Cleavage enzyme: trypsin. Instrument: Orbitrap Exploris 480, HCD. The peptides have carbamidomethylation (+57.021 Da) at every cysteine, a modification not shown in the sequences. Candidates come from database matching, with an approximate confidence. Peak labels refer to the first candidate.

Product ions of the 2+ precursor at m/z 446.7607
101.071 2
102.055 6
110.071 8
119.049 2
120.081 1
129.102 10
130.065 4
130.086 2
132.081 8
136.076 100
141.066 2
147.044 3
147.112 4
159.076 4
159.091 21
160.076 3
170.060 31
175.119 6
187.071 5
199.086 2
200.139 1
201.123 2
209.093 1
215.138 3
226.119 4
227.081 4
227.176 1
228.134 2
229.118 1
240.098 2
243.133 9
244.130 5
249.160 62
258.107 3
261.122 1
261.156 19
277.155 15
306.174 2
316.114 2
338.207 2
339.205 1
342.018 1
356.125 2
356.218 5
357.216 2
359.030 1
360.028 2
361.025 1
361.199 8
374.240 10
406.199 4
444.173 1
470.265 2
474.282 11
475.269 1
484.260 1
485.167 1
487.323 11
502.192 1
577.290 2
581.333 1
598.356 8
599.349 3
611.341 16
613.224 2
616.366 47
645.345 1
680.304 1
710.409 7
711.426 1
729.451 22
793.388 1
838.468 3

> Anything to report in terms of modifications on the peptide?
None to report.

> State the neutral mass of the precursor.
891.507 Da [(m/z − 1.00728) × 2].

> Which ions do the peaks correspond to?
147.11: y(1) +K, 261.16: y(2) +N, 374.24: y(3) +L, 487.32: y(4) +L, 616.37: y(5) +E, 729.45: y(6) +L, 277.16: b(2) +YL, 406.20: b(3) +E, 129.10: y(1)-18, 130.09: y(1)-17, 244.13: y(2)-17, 357.22: y(3)-17, 598.36: y(5)-18, 249.16: a(2), 200.14: internal LN-28, 215.14: internal LE-28, 227.18: internal LL, 228.13: internal LN, 243.13: internal LE, 338.21: internal LEL-18, 356.22: internal LEL, 102.06: imm(E), 136.08: imm(Y)

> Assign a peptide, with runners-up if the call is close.
YLELLNK [very high]
Further peaks fit a co-eluting peptide: WGEEQVHIWR, 3+, precursor 447.22. Ions: 175.12: y(1), 361.20: y(2), 474.28: y(3), 502.19: b(4), 611.34: y(4), 710.41: y(5), 838.47: y(6)